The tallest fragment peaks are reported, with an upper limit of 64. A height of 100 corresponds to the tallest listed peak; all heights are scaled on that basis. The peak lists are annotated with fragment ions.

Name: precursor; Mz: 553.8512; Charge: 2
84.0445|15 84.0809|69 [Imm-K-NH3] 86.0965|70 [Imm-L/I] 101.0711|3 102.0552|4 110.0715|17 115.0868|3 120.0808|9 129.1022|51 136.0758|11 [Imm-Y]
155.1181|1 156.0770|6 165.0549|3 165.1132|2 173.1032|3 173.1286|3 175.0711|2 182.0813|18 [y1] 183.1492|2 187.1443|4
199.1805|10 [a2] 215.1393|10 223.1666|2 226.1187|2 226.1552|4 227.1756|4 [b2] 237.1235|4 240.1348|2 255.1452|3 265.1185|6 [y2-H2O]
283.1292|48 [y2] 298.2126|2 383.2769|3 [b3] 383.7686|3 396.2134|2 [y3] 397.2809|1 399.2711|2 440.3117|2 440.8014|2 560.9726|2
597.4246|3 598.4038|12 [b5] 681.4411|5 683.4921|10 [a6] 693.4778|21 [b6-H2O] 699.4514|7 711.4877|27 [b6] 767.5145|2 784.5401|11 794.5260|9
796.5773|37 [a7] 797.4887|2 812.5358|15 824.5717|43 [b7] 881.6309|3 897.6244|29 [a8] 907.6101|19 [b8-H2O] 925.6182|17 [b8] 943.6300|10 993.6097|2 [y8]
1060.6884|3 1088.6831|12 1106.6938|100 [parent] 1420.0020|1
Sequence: IIRSKIITY
Confidence: 99%
Modifications: none
Formula: C52H91N13O13
Calculated mass: 1105.6859 Da
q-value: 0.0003
Observed mass: 1105.688 Da

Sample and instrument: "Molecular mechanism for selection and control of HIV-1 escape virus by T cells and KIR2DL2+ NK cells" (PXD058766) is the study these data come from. Organisms in this study: Homo sapiens and Human immunodeficiency virus 1. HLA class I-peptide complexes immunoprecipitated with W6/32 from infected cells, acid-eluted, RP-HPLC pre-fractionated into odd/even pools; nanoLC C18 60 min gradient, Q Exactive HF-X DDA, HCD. Sample details: strain: CD4.221-C*12:02; material: B lymphoblastoid cells; treatment: HIV-1 NL4-3 PolV472A infection; genotype: virus Pol V472A mutant; time: 3 days post infection; extract: HLA class I peptides (W6/32 immunoprecipitation); fraction: even fraction pool. The spectra come from peptides that were not subjected to protease digestion.